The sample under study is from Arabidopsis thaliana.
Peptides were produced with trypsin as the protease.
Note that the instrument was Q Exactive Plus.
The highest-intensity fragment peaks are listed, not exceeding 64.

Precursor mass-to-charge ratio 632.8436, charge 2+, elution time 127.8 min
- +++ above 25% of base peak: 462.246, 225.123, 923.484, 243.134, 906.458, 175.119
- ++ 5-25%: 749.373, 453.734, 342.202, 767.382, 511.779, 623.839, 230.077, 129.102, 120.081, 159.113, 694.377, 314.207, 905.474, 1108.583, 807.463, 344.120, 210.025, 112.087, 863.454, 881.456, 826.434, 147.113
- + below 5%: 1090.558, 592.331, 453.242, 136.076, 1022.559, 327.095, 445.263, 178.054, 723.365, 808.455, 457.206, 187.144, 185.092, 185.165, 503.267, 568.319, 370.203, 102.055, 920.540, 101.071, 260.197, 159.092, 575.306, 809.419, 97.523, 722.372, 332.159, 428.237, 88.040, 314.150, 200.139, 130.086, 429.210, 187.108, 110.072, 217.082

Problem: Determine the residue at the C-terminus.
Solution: Residue: arginine (R).

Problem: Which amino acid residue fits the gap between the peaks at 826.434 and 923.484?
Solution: The separation is 97.050, consistent with proline (P) at residue mass 97.053.

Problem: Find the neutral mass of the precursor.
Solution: Applying (m/z − 1.00728) × 2 yields 1263.673 Da.

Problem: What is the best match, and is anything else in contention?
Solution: [Acetyl]-SLVPSFFGGRR
Certainty: 0.99

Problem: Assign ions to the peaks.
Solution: y8++ 462.246 | b2-H2O 225.123 | y8 923.484 | b2 243.134 | y8-NH3 906.458 | y1 175.119 | y8-NH3++ 453.734 | b3 342.202 | y9++ 511.779 | parent-H2O++ 623.839 | immonium F 120.081 | a3 314.207 | y8-H2O 905.474 | immonium R-NH3 112.087 | y7 826.434 | b10 1090.558 | y5 592.331 | y8-H2O++ 453.242 | y9 1022.559 | y4 445.263 | int(PS) 185.092 | y9-NH3++ 503.267 | y10++ 568.319 | y6++ 370.203 | a1 102.055 | y5-NH3 575.306 | y6-NH3 722.372 | int(PSF) 332.159 | y4-NH3 428.237 | int(PSF-H2O) 314.150